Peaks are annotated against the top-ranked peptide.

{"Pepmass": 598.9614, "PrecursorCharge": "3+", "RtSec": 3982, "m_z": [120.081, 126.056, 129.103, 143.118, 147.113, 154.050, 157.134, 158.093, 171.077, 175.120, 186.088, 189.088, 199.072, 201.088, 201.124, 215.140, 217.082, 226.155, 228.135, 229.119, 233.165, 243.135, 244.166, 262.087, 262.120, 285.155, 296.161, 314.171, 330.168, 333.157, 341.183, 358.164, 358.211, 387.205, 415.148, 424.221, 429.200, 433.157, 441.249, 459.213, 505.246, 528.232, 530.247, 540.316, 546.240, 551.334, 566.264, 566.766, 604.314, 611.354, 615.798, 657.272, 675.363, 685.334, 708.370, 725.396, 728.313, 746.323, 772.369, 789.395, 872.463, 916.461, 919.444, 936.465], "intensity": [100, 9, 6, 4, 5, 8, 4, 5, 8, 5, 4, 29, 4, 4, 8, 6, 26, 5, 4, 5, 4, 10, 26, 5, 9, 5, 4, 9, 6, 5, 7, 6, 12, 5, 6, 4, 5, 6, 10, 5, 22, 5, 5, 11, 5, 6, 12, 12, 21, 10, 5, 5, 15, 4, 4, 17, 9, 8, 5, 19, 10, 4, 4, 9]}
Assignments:
| m/z | ion |
|---|---|
| 147.113 | y1 |
| 244.166 | y2 |
| 358.211 | y3 |
| 505.246 | y4 |
| 604.314 | y5 |
| 789.395 | y7 |
| 936.465 | y8 |
| 217.082 | b2 |
| 433.157 | b4 |
| 546.240 | b5 |
| 746.323 | b7 |
| 129.103 | y1-H2O |
| 226.155 | y2-H2O |
| 341.183 | y3-NH3 |
| 441.249 | y4-CH4SO |
| 540.316 | y5-CH4SO |
| 611.354 | y6-CH4SO |
| 725.396 | y7-CH4SO |
| 772.369 | y7-NH3 |
| 872.463 | y8-CH4SO |
| 919.444 | y8-NH3 |
| 199.072 | b2-H2O |
| 415.148 | b4-H2O |
| 528.232 | b5-H2O |
| 657.272 | b6-H2O |
| 728.313 | b7-H2O |
| 189.088 | a2 |
| 158.093 | internal NA-CO |
| 186.088 | internal NA |
| 201.088 | internal EA |
| 201.124 | internal DL-CO |
| 215.140 | internal LE-CO |
| 229.119 | internal DL |
| 243.135 | internal LE |
| 262.087 | internal M(ox)N |
| 262.120 | internal FN |
| 285.155 | internal NAV |
| 296.161 | internal LEA-H2O |
| 314.171 | internal LEA |
| 330.168 | internal TDL |
| 333.157 | internal FNA |
| 358.164 | internal DLE |
| 429.200 | internal DLEA |
| 459.213 | internal ETDL |
| 120.081 | F immonium |
Candidate: SETDLEALFNAVM(ox)NPK [high]
Modified residues: oxidation on M13; Monoisotopic mass: 1793.8506 Da; Precursor error: +6.6 ppm; Share of listed intensity explained: 80%; Bonds covered: 11 of 15; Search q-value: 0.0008; Protein: Transcriptional coactivator YAP1 (YAP1, P46937); Neutral mass: 1793.862 Da; Peptide ends: one end was not made by the enzyme; Residues whose order the peaks leave open: S1-E2, T3-D4, E6-A7, N10-A11

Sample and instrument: Origin (species): Homo sapiens. The digest was prepared with trypsin. The mass spectrometer used was LTQ Orbitrap Elite, with HCD as the fragmentation method.